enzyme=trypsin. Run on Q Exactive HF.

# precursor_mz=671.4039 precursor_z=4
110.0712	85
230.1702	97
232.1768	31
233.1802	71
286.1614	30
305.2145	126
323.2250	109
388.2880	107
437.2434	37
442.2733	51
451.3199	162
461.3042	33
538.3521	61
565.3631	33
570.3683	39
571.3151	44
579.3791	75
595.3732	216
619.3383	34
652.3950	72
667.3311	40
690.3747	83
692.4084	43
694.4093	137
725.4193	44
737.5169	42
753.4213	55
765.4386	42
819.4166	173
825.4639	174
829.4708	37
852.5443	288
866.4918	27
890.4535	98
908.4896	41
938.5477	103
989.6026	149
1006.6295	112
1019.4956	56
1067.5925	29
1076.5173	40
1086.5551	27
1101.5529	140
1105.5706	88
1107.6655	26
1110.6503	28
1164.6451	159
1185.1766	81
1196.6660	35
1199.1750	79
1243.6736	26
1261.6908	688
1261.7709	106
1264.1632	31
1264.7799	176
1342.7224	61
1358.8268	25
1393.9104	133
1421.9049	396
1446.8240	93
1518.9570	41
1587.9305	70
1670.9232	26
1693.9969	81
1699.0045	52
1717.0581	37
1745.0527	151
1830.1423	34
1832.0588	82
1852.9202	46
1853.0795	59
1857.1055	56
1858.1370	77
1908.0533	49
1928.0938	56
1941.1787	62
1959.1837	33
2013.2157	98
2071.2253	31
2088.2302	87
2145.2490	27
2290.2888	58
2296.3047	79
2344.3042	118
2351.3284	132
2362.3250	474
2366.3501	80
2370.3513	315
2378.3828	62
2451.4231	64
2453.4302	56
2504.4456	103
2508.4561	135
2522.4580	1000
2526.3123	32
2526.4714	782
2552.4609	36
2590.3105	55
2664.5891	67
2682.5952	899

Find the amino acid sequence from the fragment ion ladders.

The uncharged mass of the precursor at m/z 671.4039 (4+) is 2681.586 Da.

y ions read from the C-terminal end; the starting point is water plus a proton (19.018):
y1 451.3199: +432.3021 = K(+304.21)
y2 538.3521: +87.0322 = S
y3 595.3732: +57.0211 = G
y5 825.4639: +230.0907 = a gap that may be E + T, or M + V (this step gives no order)
y6 938.5477: +113.0838 = L/I
y7 1067.5925: +129.0448 = E
y8 1164.6451: +97.0526 = P
y9 1261.6908: +97.0457 = P
y10 1693.9969: +432.3061 = K(+304.21)
From: last y ion; to: whole peptide (MH+); difference: 988.60 = a gap, not read here

b fragments, read from the N-terminus, starting with one proton (1.007):
b1 737.5169: +736.5096 = K(+304.21) with the terminal +304.21
b2 852.5443: +115.0274 = D
b3 989.6026: +137.0583 = H
b4 1421.9049: +432.3023 = K(+304.21)
b5 1518.9570: +97.0521 = P
b7 1745.0527: +226.0957 = a gap that may be E + P (this step gives no order)
b8 1858.1370: +113.0843 = L/I
b9 1959.1837: +101.0467 = T
b10 2088.2302: +129.0465 = E
b11 2145.2490: +57.0188 = G
The last b ion falls 519.33 short of MH+ minus water, which corresponds to a gap that may be K(+304.21) + S (this step gives no order)

Peptide: [TMTpro]-K[TMTpro]DHK[TMTpro]PPELTEGSK[TMTpro] | calculated mass: 2681.586 Da. Caveat: nothing in these steps tells L from I.

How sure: very high, 99%
Peak identities:
- 2682.5952: p
- 1261.6908: y9
- 1421.9049: b4
- 852.5443: b2
- 595.3732: y3
- 825.4639: y5
- 451.3199: y1
- 1164.6451: y8
- 1745.0527: b7
- 989.6026: b3
- 1393.9104: a4
- 305.2145: whole tag
- 938.5477: y6
- 2088.2302: b10
- 110.0712: imm. H
- 1693.9969: y10
- 1858.1370: b8
- 1941.1787: b9-H2O
- 538.3521: y2
- 737.5169: b1
- 1518.9570: b5
- 667.3311: int PPELTE
- 1717.0581: a7
- 1830.1423: a8
- 1959.1837: b9
- 1067.5925: y7
- 2145.2490: b11